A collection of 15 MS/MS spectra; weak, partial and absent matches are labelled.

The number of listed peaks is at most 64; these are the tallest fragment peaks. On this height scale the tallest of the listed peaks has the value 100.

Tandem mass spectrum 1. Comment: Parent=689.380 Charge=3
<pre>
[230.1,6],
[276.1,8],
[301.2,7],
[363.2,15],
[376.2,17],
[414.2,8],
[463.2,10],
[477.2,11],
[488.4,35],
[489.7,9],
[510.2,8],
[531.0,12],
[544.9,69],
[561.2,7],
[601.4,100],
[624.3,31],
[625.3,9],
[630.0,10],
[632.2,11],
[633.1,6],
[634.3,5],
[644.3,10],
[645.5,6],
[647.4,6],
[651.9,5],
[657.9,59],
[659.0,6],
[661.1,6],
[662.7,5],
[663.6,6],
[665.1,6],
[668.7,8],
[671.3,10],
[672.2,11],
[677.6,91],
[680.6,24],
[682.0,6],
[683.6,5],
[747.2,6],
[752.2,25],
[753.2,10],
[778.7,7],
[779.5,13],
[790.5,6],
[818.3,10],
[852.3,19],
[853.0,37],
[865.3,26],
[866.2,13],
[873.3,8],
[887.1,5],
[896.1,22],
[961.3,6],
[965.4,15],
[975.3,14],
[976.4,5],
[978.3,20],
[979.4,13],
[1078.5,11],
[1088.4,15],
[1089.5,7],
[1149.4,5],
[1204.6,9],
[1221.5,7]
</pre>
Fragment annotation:
276.1 y2 +TR
363.2 y3 +S
510.2 y4 +F
624.3 y5 +N
752.2 y6 +Q
865.3 y7 +I
978.3 y8 +I
489.7 y8^2
975.3 b7
1088.4 b8 +I
544.9 b8^2
601.4 b9^2 +I
657.9 b10^2 +I
852.3 b13^2 +QNF
896.1 b14^2 +S
961.3 y8-NH3
625.3 y5 iso1
753.2 y6 iso1
866.2 y7 iso1
976.4 b7 iso1
979.4 y8 iso1
1089.5 b8 iso1
Possible identities:
1. [TMT6plex]-LFN[Deamidated]GQQGIIIQNFSTR (90%)

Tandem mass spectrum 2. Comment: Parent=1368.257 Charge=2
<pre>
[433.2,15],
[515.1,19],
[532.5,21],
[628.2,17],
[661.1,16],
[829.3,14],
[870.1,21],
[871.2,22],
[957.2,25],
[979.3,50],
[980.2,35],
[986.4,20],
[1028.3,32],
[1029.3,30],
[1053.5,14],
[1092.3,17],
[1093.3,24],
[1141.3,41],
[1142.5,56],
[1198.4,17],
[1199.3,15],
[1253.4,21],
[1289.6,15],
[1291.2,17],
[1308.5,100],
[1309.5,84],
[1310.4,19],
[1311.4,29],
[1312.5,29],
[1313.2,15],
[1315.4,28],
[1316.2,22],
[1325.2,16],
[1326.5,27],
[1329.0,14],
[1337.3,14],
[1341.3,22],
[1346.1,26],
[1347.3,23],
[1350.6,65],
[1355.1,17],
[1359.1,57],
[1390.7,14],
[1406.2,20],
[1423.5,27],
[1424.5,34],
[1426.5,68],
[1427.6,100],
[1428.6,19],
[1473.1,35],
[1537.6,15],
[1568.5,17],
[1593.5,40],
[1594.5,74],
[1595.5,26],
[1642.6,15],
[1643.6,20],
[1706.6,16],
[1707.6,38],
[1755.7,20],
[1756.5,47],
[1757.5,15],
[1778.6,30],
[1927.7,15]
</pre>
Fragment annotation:
433.2 y2 +GK[TMT6plex]
661.1 y4 +EV
979.3 y7 +GNF
1092.3 y8 +I
1308.5 y10 +SE
1423.5 y11 +D
1593.5 y13 +GL
1706.6 y14 +L
515.1 b3 +[TMT6plex]-LAT
628.2 b4 +L
829.3 b7 +GGS
957.2 b8 +Q
1028.3 b9 +A
1141.3 b10 +L
1198.4 b11 +G
1311.4 b12 +L
1426.5 b13 +D
1642.6 b15 +SE
1755.7 b16 +I
980.2 y7 iso1
1199.3 b11 iso1
1309.5 y10 iso1
1312.5 b12 iso1
Possible identities:
1. [TMT6plex]-LATLGGSQALGLDSEIGNFEVGK[TMT6plex] isolated at M+1 (98%)

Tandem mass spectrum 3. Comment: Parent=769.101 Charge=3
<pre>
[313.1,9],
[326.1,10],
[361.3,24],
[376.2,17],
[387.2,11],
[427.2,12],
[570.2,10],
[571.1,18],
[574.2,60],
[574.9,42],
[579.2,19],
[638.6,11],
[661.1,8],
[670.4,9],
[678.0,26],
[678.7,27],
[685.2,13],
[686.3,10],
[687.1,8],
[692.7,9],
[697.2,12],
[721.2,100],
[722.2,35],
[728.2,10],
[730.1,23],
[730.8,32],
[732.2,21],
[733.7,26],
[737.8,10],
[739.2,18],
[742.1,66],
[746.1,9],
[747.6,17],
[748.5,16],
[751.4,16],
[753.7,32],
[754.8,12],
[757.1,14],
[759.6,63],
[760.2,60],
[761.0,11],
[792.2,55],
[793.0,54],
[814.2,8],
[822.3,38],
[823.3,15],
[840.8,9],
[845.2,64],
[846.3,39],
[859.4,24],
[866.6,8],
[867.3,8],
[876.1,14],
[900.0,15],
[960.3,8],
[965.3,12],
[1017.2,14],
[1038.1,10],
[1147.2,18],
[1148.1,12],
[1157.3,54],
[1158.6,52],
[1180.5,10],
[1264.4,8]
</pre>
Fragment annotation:
376.2 y1 +K[TMT6plex]
721.2 y4 +PFT
361.3 y4^2
822.3 y5 +T
574.2 y8^2 +PEV
638.6 y9^2 +Q
730.8 y11^2 +PS
900.0 y14^2 +PEL
732.2 b4
845.2 b5 +L
1157.3 b8 +PSQ
579.2 b8^2
692.7 b10^2 +PE
742.1 b11^2 +V
792.2 b12^2 +T
840.8 b13^2 +P
965.3 b15^2 +FT
570.2 b8-H2O^2
722.2 y4 iso1
823.3 y5 iso1
846.3 b5 iso1
Possible identities:
1. [TMT6plex]-LYPELPSQPEVTPFTK[TMT6plex] isolated at M+1 (99%)

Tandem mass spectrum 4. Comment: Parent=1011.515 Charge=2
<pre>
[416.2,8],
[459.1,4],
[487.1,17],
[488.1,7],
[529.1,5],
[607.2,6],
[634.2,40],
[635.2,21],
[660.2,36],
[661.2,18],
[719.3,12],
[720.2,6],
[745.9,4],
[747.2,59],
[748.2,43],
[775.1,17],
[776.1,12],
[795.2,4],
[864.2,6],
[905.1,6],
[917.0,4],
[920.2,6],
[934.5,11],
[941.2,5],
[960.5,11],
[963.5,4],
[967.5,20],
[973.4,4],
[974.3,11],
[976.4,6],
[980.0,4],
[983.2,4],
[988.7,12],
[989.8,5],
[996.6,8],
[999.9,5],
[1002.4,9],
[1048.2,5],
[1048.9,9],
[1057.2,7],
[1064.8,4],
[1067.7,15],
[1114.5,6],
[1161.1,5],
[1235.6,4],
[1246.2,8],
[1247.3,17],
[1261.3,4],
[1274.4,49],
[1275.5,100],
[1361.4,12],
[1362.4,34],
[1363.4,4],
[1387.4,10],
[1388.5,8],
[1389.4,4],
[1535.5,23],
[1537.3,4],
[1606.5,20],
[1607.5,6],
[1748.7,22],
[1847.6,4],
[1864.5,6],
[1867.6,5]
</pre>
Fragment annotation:
660.2 y6
775.1 y7 +D
1274.4 y12
1387.4 y13 +I
416.2 b1 +[TMT6plex]-W
487.1 b2 +A
634.2 b3 +F
747.2 b4 +I
973.4 b6 +PE
1361.4 b10
459.1 a2
719.3 a4
488.1 b2 iso1
635.2 b3 iso1
661.2 y6 iso1
1388.5 y13 iso1
Possible identities:
1. [TMT6plex]-WAFIPEASDDSGLEVR isolated at M+1 (75%)

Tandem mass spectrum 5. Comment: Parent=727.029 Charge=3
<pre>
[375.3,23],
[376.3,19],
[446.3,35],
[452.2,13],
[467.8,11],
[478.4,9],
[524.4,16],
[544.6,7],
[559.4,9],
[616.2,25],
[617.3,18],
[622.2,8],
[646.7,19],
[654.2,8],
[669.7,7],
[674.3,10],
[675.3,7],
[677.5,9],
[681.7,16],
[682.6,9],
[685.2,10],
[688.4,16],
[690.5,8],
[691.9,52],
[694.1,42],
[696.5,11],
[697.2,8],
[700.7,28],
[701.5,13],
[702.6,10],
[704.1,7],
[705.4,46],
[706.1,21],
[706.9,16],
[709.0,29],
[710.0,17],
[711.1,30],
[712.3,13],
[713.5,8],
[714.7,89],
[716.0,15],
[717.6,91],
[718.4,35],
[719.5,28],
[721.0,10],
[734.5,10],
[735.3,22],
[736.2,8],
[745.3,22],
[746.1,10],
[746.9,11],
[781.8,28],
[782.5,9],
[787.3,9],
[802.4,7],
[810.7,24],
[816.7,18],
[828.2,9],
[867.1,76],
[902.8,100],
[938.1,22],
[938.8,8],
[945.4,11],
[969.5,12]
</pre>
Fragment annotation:
375.3 y3 +AER
446.3 y4 +A
559.4 y5 +L
616.2 y6 +G
745.3 y7 +E
945.4 y9 +EA
674.3 b5
717.6 b12^2
867.1 b15^2 +EGL
902.8 b16^2 +A
938.1 b17^2 +A
721.0 p-H2O^3
746.1 y7 iso1
Possible identities:
1. [TMT6plex]-MAGANPYLGEEAEGLAAER isolated at M+1 (90%)

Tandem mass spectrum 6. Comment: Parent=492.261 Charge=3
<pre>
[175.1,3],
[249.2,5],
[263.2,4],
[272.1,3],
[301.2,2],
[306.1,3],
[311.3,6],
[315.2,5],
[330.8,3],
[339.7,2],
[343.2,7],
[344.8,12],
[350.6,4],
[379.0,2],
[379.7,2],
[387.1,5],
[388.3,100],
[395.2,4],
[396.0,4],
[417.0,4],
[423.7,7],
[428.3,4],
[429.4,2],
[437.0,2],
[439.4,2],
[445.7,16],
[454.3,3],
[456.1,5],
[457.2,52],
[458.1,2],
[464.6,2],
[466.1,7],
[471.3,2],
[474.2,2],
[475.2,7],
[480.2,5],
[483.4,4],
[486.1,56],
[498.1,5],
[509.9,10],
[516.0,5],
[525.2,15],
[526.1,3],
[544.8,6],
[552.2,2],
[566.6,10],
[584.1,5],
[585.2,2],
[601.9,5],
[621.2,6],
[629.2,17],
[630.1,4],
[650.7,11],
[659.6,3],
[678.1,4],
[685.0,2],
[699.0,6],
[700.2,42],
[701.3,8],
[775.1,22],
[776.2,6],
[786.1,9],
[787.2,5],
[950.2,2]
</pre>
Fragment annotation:
272.1 y2 +PR
456.1 y4 +LA
584.1 y5 +Q
699.0 y6 +D
786.1 y7 +S
475.2 y8^2 +Y
301.2 b1 +[TMT6plex]-A
525.2 b3 +SH
344.8 b4^2 +Y
775.1 b5 +S
388.3 b5^2
445.7 b6^2 +D
509.9 b7^2 +Q
566.6 b8^2 +L
650.7 b10^2 +AP
486.1 p-H2O^3
526.1 b3 iso1
585.2 y5 iso1
776.2 b5 iso1
787.2 y7 iso1
Possible identities:
1. [TMT6plex]-ASHYSDQLAPR isolated at M+1 (99%)

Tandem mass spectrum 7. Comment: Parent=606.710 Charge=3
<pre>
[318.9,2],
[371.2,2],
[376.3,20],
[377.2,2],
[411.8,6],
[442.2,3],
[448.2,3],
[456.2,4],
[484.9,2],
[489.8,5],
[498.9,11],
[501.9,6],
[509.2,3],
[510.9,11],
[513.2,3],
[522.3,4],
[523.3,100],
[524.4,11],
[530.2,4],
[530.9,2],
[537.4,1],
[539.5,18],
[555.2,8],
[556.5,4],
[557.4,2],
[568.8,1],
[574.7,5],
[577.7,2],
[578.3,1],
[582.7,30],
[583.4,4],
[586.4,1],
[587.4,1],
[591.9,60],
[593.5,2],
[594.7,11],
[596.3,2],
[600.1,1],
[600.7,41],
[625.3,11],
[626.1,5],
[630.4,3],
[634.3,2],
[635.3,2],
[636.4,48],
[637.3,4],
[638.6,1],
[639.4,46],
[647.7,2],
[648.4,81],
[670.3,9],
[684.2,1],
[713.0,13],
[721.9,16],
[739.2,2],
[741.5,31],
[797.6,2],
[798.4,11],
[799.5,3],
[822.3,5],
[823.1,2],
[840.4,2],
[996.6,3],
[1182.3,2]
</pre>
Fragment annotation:
376.3 y1 +K[TMT6plex]
523.3 y2 +F
636.4 y3 +I
822.3 y5 +N[Deamidated]A
411.8 y5^2
510.9 y7^2 +PT
539.5 y8^2 +G
574.7 y9^2 +A
456.2 b2 +[TMT6plex]-II
670.3 b4 +TL
741.5 b5 +A
798.4 b6 +G
448.2 b7^2 +P
996.6 b8 +T
498.9 b8^2
591.9 b10^2 +N[Deamidated]A
648.4 b11^2 +I
721.9 b12^2 +F
489.8 b8-H2O^2
582.7 b10-H2O^2
639.4 b11-H2O^2
713.0 b12-H2O^2
600.7 p-H2O^3
377.2 y1 iso1
524.4 y2 iso1
637.3 y3 iso1
799.5 b6 iso1
Possible identities:
1. [TMT6plex]-IITLAGPTN[Deamidated]AIFK[TMT6plex] (98%)

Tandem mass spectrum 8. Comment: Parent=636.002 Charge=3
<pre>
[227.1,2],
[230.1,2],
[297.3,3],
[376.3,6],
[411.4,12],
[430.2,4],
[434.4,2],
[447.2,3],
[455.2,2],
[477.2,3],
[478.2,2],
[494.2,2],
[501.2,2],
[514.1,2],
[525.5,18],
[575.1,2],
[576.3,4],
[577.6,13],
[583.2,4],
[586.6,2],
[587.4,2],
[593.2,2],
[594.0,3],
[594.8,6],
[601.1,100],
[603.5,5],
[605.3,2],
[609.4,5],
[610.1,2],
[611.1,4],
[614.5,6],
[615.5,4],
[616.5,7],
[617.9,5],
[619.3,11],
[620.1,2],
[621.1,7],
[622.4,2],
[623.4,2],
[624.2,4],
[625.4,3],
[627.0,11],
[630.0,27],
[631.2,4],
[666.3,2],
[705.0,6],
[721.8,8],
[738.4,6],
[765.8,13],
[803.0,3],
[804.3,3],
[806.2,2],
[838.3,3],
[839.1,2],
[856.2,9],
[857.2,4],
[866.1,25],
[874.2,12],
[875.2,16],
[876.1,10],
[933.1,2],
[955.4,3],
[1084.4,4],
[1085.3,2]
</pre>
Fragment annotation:
411.4 y6^2
525.5 y8^2 +VE
738.4 y12^2
803.0 y13^2 +E
430.2 b2 +[TMT6plex]-AE
501.2 b3 +A
856.2 b6 +EPE
955.4 b7 +V
866.1 b13^2
576.3 y4-NH3
857.2 b6 iso1
Possible identities:
1. [TMT6plex]-AEAEPEVEVEVYRR isolated at M+1 (99%)

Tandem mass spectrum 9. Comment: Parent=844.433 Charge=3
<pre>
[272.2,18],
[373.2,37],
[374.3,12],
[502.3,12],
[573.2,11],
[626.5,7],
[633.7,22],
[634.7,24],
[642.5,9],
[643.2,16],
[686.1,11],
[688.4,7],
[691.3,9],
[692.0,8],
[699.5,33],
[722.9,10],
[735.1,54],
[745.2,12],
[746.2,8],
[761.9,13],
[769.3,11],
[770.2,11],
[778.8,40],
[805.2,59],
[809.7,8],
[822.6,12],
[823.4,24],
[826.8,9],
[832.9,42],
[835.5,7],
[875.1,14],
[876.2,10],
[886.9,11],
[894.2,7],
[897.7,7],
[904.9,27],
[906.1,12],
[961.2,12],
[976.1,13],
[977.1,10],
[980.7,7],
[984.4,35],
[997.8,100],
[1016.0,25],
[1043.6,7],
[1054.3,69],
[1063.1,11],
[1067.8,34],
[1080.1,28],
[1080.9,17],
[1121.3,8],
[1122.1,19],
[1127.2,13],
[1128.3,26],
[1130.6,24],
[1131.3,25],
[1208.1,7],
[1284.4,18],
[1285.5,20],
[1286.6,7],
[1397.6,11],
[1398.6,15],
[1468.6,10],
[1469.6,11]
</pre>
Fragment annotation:
272.2 y2 +PR
373.2 y3 +T
502.3 y4 +E
573.2 y5 +A
688.4 y6 +D
745.2 y7 +G
976.1 y9 +AC[Carbamidomethyl]
1063.1 y10 +S
626.5 b4
1284.4 b10
1397.6 b11 +I
699.5 b11^2
1468.6 b12 +A
735.1 b12^2
778.8 b13^2 +S
894.2 b15^2 +AC[Carbamidomethyl]
1080.1 b19^2
1130.6 b20^2 +T
769.3 b13-H2O^2
805.2 b14-H2O^2
374.3 y3 iso1
977.1 y9 iso1
1469.6 b12 iso1
Possible identities:
1. [TMT6plex]-SLPVSELETVIASAC[Carbamidomethyl]GDAETPR (90%)

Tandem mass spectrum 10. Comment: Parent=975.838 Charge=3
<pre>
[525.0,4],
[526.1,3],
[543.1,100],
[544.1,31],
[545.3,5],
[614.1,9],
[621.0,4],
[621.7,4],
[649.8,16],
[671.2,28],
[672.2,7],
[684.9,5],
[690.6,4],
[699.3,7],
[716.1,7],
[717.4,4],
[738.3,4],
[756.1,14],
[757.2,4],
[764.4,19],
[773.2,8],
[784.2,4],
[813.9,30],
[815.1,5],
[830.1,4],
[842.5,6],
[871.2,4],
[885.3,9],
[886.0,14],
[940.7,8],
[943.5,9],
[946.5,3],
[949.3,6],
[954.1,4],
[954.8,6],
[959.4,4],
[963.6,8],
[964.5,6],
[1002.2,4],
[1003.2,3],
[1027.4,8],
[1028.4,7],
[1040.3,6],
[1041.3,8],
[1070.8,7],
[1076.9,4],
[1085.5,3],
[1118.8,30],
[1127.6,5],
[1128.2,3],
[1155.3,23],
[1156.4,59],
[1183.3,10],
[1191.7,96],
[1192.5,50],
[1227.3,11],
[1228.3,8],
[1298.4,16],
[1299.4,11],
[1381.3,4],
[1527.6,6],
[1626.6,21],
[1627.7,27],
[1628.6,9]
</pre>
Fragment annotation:
543.1 y5
614.1 y6 +A
671.2 y7 +G
784.2 y8 +L
871.2 y9 +S
1298.4 y14
649.8 y14^2
885.3 y18^2
716.1 b6
830.1 b8 +GG
1155.3 b11 +PLD
1527.6 b14 +PQF
764.4 b14^2
1626.6 b15 +V
813.9 b15^2
842.5 b16^2 +G
1027.4 b20^2
1070.8 b21^2 +S
1156.4 b23^2 +LG
1191.7 b24^2 +A
525.0 y5-H2O
544.1 y5 iso1
672.2 y7 iso1
1299.4 y14 iso1
1627.7 b15 iso1
Possible identities:
1. [TMT6plex]-GSGTALGGPLDPQFVGPSDASLGAPPSSR isolated at M+1 (90%)

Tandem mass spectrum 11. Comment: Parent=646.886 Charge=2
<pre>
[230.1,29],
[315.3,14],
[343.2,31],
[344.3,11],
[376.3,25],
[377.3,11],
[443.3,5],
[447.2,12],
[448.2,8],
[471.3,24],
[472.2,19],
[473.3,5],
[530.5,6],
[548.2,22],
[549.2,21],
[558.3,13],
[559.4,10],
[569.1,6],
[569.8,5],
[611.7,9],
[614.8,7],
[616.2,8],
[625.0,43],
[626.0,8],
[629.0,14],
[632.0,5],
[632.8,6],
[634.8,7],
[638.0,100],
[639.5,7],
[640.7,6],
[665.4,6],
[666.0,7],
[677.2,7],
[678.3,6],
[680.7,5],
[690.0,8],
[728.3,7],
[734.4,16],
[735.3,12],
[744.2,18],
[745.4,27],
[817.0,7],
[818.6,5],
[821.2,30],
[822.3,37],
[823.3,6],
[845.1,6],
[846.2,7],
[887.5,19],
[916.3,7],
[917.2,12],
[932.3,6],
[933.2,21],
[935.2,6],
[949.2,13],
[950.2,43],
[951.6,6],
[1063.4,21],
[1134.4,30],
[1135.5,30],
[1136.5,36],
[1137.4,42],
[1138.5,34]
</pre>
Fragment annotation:
376.3 y1 +K[TMT6plex]
447.2 y2 +A
548.2 y3 +T
677.2 y4 +E
734.4 y5 +G
821.2 y6 +S
949.2 y7 +Q
343.2 b1 +[TMT6plex]-L
471.3 b2 +Q
558.3 b3 +S
744.2 b5 +GE
916.3 b7 +TA
315.3 a1
443.3 a2
Possible identities:
1. [TMT6plex]-LQSGETAK[TMT6plex] isolated at M+1 (99%)

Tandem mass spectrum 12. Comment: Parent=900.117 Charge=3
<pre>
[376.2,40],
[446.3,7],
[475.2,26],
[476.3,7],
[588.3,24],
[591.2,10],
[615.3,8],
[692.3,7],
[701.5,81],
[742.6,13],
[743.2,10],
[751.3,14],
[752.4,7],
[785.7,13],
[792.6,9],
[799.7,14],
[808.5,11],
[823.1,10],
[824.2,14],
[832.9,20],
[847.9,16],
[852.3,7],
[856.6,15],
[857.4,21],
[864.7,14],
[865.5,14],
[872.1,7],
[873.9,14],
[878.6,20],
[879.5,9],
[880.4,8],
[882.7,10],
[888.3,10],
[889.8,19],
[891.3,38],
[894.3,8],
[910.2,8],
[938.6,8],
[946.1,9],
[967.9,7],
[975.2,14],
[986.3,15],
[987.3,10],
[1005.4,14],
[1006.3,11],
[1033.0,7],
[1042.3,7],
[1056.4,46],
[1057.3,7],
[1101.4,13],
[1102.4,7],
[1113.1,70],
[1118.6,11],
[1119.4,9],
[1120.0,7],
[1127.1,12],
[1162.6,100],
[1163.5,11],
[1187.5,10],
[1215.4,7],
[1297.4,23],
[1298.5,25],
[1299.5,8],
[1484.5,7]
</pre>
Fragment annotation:
446.3 y4
823.1 y7 +YVD
986.3 y8 +Y
1101.4 y9 +N[Deamidated]
1297.4 y11 +PV
591.2 b3 +[TMT6plex]-FVD
1005.4 b7
615.3 b9^2 +HS
701.5 b11^2 +GD
799.7 b13^2 +PV
857.4 b14^2 +N[Deamidated]
938.6 b15^2 +Y
1127.1 b18^2 +YVD
743.2 b5-H2O
692.3 b11-H2O^2
894.3 p-H2O^3
1006.3 b7 iso1
1102.4 y9 iso1
Possible identities:
1. [TMT6plex]-FVDGLMIHSGDPVN[Deamidated]YYVDTAVR (75%)

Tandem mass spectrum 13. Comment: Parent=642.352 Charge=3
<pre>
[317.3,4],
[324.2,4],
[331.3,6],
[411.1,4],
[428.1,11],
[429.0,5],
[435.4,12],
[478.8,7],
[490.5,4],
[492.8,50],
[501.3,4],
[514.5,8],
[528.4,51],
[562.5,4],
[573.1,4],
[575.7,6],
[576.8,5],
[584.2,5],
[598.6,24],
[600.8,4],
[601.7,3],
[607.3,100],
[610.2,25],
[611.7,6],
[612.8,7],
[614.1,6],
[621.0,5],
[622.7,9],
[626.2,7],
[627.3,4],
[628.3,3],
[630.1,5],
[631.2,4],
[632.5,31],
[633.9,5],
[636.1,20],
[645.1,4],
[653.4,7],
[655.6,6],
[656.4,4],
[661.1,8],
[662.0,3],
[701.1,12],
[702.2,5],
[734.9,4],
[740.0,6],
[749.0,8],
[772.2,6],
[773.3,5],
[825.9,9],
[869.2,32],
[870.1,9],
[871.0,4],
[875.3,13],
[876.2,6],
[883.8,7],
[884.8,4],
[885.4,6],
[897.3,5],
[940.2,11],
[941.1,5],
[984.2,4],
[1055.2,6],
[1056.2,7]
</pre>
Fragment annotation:
428.1 y4
614.1 y5 +W
701.1 y6 +S
772.2 y7 +A
869.2 y8 +P
435.4 y8^2
940.2 y9 +A
632.5 y12^2 +PPE
661.1 b3 +[TMT6plex]-RFQ
984.2 b6 +PPE
492.8 b6^2
1055.2 b7 +A
528.4 b7^2
749.0 b11^2
825.9 b13^2 +PG
875.3 b14^2 +V
636.1 p-H2O^3
662.0 b3 iso1
702.2 y6 iso1
870.1 y8 iso1
941.1 y9 iso1
Possible identities:
1. [TMT6plex]-RFQPPEAPASWPGVR isolated at M+1 (99%)

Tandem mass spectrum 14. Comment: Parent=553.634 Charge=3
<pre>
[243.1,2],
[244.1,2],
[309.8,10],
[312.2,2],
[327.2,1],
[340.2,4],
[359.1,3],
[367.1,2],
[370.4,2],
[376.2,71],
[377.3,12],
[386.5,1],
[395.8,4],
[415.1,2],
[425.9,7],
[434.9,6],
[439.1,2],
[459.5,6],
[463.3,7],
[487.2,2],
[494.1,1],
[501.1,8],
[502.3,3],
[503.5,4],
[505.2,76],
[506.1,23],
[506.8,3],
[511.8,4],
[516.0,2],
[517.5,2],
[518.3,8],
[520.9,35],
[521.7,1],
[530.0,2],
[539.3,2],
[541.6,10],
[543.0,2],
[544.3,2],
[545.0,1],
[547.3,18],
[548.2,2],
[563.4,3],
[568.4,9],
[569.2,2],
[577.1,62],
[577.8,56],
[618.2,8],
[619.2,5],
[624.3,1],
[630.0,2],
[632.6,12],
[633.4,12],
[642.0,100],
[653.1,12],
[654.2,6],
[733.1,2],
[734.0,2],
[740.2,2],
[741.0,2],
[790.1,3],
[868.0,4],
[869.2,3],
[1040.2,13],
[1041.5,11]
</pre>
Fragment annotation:
376.2 y1 +K[TMT6plex]
505.2 y2 +E
618.2 y3 +L
309.8 y3^2
395.8 y5^2 +GD
653.1 b3 +[TMT6plex]-EFF
740.2 b4 +S
463.3 b6^2 +QG
520.9 b7^2 +D
577.8 b8^2 +L
642.0 b9^2 +E
511.8 b7-H2O^2
632.6 b9-H2O^2
568.4 b8-H2O^2 or y8-NH3^2
547.3 p-H2O^3
377.3 y1 iso1
654.2 b3 iso1
Possible identities:
1. [TMT6plex]-EFFSQGDLEK[TMT6plex] isolated at M+1 (99%)

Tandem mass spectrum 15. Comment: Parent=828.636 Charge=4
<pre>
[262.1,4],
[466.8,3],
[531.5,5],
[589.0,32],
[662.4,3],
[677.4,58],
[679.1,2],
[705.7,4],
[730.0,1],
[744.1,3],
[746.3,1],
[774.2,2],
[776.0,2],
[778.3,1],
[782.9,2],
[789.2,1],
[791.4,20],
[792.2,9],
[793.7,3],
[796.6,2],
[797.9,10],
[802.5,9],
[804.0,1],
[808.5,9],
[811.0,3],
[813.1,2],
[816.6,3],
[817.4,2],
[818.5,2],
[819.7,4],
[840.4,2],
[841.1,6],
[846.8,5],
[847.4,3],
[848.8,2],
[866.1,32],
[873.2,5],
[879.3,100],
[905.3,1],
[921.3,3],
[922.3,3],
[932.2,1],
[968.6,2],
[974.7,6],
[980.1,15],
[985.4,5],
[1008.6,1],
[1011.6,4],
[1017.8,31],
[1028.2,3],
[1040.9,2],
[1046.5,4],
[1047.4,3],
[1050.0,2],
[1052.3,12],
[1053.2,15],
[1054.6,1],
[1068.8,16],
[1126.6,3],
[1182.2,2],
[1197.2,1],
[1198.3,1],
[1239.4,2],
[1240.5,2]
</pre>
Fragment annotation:
262.1 y2 +SR
921.3 y8
791.4 y13^2
1068.8 y17^2
466.8 b4^2
531.5 b5^2 +E
589.0 b6^2 +D
662.4 b7^2 +F
744.1 b8^2 +Y
808.5 b9^2 +E
866.1 b10^2 +D
980.1 b12^2 +LD
797.9 b15^3 +RFE
879.3 b17^3 +EN[Deamidated]
1017.8 b21^3
677.4 y6 or y11^2
Possible identities:
1. [TMT6plex]-ESK[TMT6plex]EEDFYEDLDRFEEN[Deamidated]GTQESR (95%)

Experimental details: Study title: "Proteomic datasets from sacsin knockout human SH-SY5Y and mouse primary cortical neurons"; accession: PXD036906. This sample is of Mus musculus origin. The protein sample was treated with trypsin for digestion. Tandem mass spectra were obtained by CID. Fragment m/z values are accurate only to about 0.5.